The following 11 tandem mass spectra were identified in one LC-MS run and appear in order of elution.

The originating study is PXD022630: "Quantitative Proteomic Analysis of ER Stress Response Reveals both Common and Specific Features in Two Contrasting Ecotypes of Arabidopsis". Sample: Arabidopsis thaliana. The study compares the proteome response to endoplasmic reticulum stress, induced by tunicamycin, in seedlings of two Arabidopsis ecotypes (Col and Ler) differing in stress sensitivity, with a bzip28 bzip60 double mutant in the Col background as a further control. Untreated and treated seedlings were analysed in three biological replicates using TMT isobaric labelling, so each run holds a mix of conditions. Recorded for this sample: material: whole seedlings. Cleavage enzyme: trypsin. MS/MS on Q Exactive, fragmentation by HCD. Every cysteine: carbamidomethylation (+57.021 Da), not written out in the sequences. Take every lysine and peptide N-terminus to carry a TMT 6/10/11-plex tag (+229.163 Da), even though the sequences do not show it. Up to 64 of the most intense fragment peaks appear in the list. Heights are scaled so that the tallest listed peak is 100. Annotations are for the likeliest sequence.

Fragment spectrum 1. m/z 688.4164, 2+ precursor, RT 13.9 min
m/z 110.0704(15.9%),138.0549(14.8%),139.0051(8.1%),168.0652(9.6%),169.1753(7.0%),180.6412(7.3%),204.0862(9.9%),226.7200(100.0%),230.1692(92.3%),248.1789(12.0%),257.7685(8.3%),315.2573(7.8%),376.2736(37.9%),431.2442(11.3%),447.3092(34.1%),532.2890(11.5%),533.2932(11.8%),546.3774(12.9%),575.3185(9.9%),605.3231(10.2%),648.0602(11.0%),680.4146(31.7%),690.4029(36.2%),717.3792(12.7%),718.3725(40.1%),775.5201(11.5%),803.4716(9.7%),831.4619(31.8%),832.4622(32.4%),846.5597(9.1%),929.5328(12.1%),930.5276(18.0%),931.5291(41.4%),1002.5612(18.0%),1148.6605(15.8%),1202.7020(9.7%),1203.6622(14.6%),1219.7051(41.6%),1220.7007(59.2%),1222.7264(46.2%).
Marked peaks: 376.2736 y1, 447.3092 y2, 546.3774 y3, 431.2442 b3, 532.2890 b4, 717.3792 b6, 929.5328 b8, 230.1692 tag ion
Match: GGSTANLVAK, probability 90%
Calculated monoisotopic mass: 1374.8237 Da; Bond coverage: 6 of 9; Protein: Pyruvate kinase (MAH20.13, Q9FNN1); Residues: 404-413; Order not shown by the fragments: G1-S3, A5-N6

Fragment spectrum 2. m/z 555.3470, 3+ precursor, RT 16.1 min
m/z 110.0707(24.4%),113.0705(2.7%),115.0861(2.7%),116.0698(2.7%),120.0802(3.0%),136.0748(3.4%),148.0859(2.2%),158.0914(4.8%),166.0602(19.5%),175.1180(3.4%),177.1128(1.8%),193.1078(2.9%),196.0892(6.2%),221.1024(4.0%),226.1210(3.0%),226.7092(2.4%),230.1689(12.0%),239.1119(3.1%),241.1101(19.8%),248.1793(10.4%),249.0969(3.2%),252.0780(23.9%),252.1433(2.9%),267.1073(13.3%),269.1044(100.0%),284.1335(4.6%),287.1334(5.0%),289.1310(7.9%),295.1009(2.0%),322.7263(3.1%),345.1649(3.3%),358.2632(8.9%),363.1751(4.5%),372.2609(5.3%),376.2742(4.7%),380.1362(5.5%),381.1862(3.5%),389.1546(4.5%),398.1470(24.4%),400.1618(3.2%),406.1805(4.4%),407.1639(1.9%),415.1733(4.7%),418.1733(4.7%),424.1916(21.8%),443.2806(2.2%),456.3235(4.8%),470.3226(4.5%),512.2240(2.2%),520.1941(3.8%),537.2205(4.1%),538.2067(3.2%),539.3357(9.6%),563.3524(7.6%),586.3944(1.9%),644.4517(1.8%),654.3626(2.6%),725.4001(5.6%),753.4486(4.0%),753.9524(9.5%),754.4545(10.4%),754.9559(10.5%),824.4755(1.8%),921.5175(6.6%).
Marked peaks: 376.2742 y1, 539.3357 y2, 654.3626 y3, 725.4001 y4, 824.4755 y5, 921.5175 y6, 644.4517 b2, 322.7263 b2(2+), 372.2609 b3(2+), 470.3226 b5(2+), 563.3524 b7(2+), 358.2632 y1-H2O, 136.0748 Imm-Y, 230.1689 tag ion
Match: GKVPVADYK, probability 90%
Calculated monoisotopic mass: 1663.0277 Da; Bond coverage: 7 of 8; Order not shown by the fragments: G1-K2

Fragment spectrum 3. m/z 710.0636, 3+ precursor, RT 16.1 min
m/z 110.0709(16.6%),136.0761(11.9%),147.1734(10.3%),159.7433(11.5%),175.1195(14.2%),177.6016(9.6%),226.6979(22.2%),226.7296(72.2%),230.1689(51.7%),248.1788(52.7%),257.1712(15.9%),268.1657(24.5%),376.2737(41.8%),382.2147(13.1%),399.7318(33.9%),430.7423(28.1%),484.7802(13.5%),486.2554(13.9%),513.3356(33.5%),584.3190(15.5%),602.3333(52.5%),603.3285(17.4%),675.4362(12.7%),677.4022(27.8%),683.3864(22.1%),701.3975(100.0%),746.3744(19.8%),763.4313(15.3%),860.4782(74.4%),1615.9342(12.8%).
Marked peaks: 376.2737 y1, 513.3356 y2, 257.1712 y2(2+), 763.4313 y4, 382.2147 y4(2+), 860.4782 y5, 430.7423 y5(2+), 602.3333 b4, 701.3975 b5, 486.2554 y6-NH3(2+), 584.3190 b4-H2O, 683.3864 b5-H2O, 268.1657 internal PVA, 110.0709 Imm-H, 136.0761 Imm-Y, 230.1689 tag ion, 603.3285 b4 isotope
Match: EAATVPVAATQPSYHK, probability 90%
Calculated monoisotopic mass: 2127.1730 Da; Bond coverage: 6 of 15; Protein: Nuclear transport factor 2 (NTF2) family protein with RNA binding (RRM-RBD-RNP motifs) domain-containing protein (AXX17_At5g42060, A0A178UEZ1); Residues: 247-262; Order not shown by the fragments: E1-T4, P6-Q11, S13-Y14

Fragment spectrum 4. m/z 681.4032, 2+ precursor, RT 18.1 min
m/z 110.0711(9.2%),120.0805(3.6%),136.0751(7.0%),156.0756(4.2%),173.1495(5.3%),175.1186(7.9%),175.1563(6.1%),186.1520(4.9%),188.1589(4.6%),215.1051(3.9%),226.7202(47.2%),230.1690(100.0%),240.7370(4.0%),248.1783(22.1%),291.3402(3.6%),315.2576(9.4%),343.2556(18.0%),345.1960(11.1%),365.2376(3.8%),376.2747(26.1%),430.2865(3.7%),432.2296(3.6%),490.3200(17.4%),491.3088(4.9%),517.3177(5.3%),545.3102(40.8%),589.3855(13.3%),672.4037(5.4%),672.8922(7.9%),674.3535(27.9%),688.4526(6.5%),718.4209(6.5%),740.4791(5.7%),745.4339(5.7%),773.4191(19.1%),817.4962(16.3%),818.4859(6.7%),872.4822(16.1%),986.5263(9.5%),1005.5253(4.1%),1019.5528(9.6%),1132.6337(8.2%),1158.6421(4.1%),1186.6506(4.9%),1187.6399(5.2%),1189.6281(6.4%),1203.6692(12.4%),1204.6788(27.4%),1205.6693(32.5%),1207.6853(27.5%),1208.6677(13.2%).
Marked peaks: 376.2747 y1, 490.3200 y2, 589.3855 y3, 688.4526 y4, 817.4962 y5, 1019.5528 y7, 343.2556 b1, 430.2865 b2, 545.3102 b3, 674.3535 b4, 773.4191 b5, 872.4822 b6, 986.5263 b7, 315.2576 a1, 517.3177 a3, 745.4339 a5, 672.4037 p-H2O(2+), 672.8922 p-NH3(2+), 230.1690 tag ion, 818.4859 y5 isotope
Match: LSDEVVNK, probability 99%
Calculated monoisotopic mass: 1360.7968 Da; Bond coverage: 7 of 7; Protein: XRCC4 (AXX17_At3g24900, A0A178VEA7); Residues: 137-144; Order not shown by the fragments: none

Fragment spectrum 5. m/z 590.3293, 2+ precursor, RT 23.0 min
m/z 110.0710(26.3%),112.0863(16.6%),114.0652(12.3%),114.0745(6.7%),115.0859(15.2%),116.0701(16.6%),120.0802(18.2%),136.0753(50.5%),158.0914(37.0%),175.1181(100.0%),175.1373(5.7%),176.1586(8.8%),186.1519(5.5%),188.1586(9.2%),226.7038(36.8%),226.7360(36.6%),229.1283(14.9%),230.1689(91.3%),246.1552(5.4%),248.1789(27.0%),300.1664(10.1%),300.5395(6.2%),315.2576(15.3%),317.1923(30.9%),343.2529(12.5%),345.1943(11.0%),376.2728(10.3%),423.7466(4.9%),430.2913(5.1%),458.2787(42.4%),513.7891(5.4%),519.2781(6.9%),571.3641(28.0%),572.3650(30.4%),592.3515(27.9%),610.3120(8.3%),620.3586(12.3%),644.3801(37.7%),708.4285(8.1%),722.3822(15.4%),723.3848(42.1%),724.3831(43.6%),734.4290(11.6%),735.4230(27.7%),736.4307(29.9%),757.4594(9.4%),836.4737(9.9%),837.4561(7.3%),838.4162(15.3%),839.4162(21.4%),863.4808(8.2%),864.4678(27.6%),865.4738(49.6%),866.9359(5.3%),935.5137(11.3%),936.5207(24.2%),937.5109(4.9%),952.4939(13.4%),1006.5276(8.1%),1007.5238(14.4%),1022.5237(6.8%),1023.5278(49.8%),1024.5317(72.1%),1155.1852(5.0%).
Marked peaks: 175.1181 y1, 246.1552 y2, 317.1923 y3, 722.3822 y6, 343.2529 b1, 458.2787 b2, 571.3641 b3, 734.4290 b4, 158.0914 y1-NH3, 229.1283 y2-NH3, 300.1664 y3-NH3, 315.2576 a1, 112.0863 Imm-R-NH3, 136.0753 Imm-Y, 230.1689 tag ion
Match: LDLYEAAR, probability 99%
Calculated monoisotopic mass: 1178.6498 Da; Bond coverage: 7 of 7; Order not shown by the fragments: none

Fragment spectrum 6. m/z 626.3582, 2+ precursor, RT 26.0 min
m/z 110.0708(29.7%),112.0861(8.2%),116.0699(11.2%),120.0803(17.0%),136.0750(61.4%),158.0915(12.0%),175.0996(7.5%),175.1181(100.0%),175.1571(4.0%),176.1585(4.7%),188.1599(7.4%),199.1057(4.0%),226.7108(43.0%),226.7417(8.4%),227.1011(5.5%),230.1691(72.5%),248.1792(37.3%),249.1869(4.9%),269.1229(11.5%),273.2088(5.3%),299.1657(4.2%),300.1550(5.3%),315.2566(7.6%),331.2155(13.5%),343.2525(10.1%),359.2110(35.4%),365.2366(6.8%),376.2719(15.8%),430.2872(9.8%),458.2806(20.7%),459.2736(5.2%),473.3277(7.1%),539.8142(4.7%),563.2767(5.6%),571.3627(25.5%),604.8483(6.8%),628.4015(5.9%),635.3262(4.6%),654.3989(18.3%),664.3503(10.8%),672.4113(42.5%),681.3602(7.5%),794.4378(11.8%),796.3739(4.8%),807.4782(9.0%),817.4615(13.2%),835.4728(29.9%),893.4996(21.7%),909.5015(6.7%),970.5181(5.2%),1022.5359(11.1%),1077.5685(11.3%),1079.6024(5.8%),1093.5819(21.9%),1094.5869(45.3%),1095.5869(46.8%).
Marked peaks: 175.1181 y1, 681.3602 y5, 794.4378 y6, 893.4996 y7, 359.2110 b1, 458.2806 b2, 571.3627 b3, 672.4113 b4, 835.4728 b5, 158.0915 y1-NH3, 563.2767 y4-NH3, 654.3989 b4-H2O, 817.4615 b5-H2O, 331.2155 a1, 430.2872 a2, 807.4782 a5, 112.0861 Imm-R-NH3, 136.0750 Imm-Y, 230.1691 tag ion
Match: EVLTYIER, probability 99%
Calculated monoisotopic mass: 1250.7073 Da; Bond coverage: 6 of 7; Order not shown by the fragments: I6-E7

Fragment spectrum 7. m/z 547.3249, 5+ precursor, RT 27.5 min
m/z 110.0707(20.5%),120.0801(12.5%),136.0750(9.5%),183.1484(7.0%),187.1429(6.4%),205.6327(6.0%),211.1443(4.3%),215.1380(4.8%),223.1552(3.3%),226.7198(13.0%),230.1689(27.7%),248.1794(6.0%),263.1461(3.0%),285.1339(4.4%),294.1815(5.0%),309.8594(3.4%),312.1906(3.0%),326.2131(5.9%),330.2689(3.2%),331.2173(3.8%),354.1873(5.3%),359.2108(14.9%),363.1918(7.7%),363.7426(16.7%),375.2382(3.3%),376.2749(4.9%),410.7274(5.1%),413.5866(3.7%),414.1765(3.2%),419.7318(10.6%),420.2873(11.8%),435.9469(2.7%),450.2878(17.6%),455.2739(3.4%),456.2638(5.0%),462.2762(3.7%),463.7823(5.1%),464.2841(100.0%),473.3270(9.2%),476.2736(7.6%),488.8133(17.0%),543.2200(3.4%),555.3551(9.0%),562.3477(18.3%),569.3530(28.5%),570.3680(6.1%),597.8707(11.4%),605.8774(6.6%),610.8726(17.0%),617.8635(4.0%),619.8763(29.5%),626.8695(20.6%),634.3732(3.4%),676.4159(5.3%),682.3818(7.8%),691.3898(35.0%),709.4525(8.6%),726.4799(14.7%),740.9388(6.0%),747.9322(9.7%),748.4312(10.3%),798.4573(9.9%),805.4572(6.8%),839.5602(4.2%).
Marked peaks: 376.2749 y1, 473.3270 y2, 726.4799 y4, 363.7426 y4(2+), 839.5602 y5, 420.2873 y5(2+), 488.8133 y6(2+), 326.2131 y6(3+), 562.3477 y7(2+), 375.2382 y7(3+), 626.8695 y8(2+), 691.3898 y9(2+), 747.9322 y10(2+), 798.4573 y11(2+), 359.2108 b1, 456.2638 b2, 464.2841 b4(2+), 569.3530 b6(2+), 619.8763 b7(2+), 676.4159 b8(2+), 740.9388 b9(2+), 805.4572 b10(2+), 709.4525 y4-NH3, 617.8635 y8-H2O(2+), 682.3818 y9-H2O(2+), 610.8726 b7-H2O(2+), 331.2173 a1, 183.1484 internal PL-CO, 187.1429 internal LT-CO, 211.1443 internal PL, 215.1380 internal LT, 285.1339 internal FH, 294.1815 internal PLT-H2O, 312.1906 internal PLT, 414.1765 internal EFH, 543.2200 internal EEFH, 110.0707 Imm-H, 120.0801 Imm-F, 230.1689 tag ion, 748.4312 y10(2+) isotope
Match: EPNKPLTIEEFHIPRPK, probability 99%
Calculated monoisotopic mass: 2731.5994 Da; Bond coverage: 13 of 16; Order not shown by the fragments: N3-K4, P5-L6, P14-R15

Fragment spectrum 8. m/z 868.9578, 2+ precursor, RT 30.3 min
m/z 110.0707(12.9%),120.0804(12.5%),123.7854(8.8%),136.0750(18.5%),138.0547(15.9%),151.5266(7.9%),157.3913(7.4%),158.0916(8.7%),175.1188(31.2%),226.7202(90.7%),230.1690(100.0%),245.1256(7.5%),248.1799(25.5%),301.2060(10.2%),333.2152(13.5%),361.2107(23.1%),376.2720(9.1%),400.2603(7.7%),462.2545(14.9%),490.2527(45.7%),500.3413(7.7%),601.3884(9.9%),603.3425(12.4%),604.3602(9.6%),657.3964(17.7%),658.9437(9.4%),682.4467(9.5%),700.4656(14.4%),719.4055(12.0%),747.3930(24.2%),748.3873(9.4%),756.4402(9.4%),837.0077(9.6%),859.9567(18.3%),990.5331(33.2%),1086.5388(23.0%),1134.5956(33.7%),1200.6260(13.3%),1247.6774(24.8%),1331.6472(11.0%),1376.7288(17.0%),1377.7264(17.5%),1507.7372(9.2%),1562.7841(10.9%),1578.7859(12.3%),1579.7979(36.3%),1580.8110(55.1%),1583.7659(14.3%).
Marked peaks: 175.1188 y1, 990.5331 y9, 1134.5956 y11, 1247.6774 y12, 1376.7288 y13, 361.2107 b1, 490.2527 b2, 603.3425 b3, 747.3930 b5, 1086.5388 b9, 1562.7841 b13, 158.0916 y1-NH3, 245.1256 y2-NH3, 333.2152 a1, 462.2545 a2, 719.4055 a5, 859.9567 p-H2O(2+), 136.0750 Imm-Y, 230.1690 tag ion, 748.3873 b5 isotope, 1377.7264 y13 isotope
Match: MEIGSPNAGLLYSR, probability 90%
Calculated monoisotopic mass: 1735.9130 Da; Bond coverage: 6 of 13; Order not shown by the fragments: G4-S5, P6-G9, L10-S13

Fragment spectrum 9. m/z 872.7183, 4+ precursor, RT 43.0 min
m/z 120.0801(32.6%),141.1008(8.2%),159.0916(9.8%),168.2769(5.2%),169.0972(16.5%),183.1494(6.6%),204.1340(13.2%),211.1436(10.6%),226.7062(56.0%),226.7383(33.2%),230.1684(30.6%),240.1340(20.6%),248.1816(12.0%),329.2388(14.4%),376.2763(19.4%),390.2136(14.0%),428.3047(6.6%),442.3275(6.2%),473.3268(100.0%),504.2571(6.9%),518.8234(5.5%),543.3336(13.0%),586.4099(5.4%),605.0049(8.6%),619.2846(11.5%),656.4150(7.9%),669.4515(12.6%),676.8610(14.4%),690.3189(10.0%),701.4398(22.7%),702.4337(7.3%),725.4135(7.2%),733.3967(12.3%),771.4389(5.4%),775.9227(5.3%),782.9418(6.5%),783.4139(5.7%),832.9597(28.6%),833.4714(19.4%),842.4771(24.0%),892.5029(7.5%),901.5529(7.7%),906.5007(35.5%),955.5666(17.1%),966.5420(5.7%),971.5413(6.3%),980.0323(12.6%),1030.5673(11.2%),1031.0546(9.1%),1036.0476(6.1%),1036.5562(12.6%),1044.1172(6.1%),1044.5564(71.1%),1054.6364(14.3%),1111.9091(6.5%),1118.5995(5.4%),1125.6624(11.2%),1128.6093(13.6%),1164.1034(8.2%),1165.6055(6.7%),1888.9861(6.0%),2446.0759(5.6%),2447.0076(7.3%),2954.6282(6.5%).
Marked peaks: 376.2763 y1, 473.3268 y2, 586.4099 y3, 701.4398 y4, 901.5529 y6, 1030.5673 y7, 329.2388 b1, 442.3275 b2, 669.4515 b4, 518.8234 b7(2+), 725.4135 b11(2+), 775.9227 b12(2+), 832.9597 b13(2+), 906.5007 b14(2+), 980.0323 b15(2+), 1044.5564 b16(2+), 1128.6093 b18(2+), 1164.1034 b19(2+), 971.5413 b15-NH3(2+), 1036.0476 b16-NH3(2+), 141.1008 internal PA-CO, 169.0972 internal PA, 183.1494 internal IP-CO, 211.1436 internal IP, 240.1340 internal PAA, 120.0801 Imm-F, 230.1684 tag ion, 702.4337 y4 isotope, 833.4714 b13(2+) isotope, 1036.5562 b16-NH3(2+) isotope
Match: VIINPNRPSTQTNFFEPAAMESIDIPK, probability 99%
Calculated monoisotopic mass: 3486.8587 Da; Bond coverage: 18 of 26; Order not shown by the fragments: I3-N4, P5-R7, P8-Q11, P17-A18, S22-I23

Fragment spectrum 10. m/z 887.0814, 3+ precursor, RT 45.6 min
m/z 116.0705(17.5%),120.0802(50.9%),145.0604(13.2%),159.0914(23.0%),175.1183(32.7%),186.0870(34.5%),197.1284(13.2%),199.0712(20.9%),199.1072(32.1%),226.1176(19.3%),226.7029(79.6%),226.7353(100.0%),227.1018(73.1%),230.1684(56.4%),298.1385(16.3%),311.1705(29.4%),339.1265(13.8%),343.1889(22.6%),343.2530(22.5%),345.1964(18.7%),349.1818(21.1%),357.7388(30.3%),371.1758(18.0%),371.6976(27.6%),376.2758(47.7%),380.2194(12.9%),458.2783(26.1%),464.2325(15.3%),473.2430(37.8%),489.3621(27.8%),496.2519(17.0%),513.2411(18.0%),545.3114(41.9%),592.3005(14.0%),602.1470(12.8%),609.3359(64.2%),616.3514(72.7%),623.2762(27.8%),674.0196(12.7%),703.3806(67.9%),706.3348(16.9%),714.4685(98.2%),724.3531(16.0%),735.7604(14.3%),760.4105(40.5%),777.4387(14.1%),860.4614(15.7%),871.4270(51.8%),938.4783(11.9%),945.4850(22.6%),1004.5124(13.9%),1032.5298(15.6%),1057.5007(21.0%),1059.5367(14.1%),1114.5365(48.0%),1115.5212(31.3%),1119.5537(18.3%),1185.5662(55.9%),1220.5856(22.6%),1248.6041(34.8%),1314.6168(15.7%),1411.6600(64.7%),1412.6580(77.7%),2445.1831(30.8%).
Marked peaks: 175.1183 y1, 349.1818 y3, 496.2519 y4, 609.3359 y5, 724.3531 y6, 871.4270 y7, 1057.5007 y8, 1114.5365 y9, 1185.5662 y10, 1314.6168 y11, 1411.6600 y12, 706.3348 y12(2+), 345.1964 b1, 458.2783 b2, 545.3114 b3, 616.3514 b4, 703.3806 b5, 760.4105 b6, 945.4850 b8, 1032.5298 b9, 1119.5537 b10, 1248.6041 b11, 592.3005 y5-NH3, 1004.5124 a9, 1220.5856 a11, 145.0604 internal SG, 186.0870 internal GQ, 199.1072 internal EP-CO, 227.1018 internal EP, 298.1385 internal PEA, 120.0802 Imm-F, 159.0914 Imm-W, 230.1684 tag ion, 1115.5212 y9 isotope, 1412.6580 y12 isotope
Match: DLSASGQGSSEPEAGWFDLFSSR, probability 99%
Calculated monoisotopic mass: 2658.2401 Da; Bond coverage: 20 of 22; Order not shown by the fragments: Q7-G8

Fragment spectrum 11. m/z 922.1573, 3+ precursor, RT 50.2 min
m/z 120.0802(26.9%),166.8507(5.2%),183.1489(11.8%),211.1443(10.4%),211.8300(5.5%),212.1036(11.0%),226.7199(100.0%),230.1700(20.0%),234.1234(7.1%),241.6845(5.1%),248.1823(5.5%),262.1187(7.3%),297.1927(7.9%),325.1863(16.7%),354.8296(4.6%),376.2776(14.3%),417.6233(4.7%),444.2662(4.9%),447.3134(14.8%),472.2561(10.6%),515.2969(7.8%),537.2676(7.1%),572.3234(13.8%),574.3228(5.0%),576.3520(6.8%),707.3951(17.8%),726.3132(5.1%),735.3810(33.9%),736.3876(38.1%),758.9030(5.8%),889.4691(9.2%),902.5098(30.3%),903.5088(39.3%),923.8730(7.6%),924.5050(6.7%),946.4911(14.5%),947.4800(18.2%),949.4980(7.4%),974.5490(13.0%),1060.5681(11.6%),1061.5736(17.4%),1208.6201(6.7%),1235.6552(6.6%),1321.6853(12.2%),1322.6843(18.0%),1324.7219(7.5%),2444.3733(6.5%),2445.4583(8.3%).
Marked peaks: 376.2776 y1, 447.3134 y2, 576.3520 y3, 902.5098 y6, 515.2969 b3, 572.3234 b4, 735.3810 b5, 889.4691 b7, 946.4911 b8, 707.3951 a5, 212.1036 internal PGG, 325.1863 internal NPL, 472.2561 internal IFNP, 120.0802 Imm-F, 230.1700 tag ion
Match: GEVGYPGGIFNPLNFAPTQEAK, probability 90%
Calculated monoisotopic mass: 2763.4638 Da; Bond coverage: 9 of 21; Order not shown by the fragments: G1-V3, P6-G7, I9-A16, P17-Q19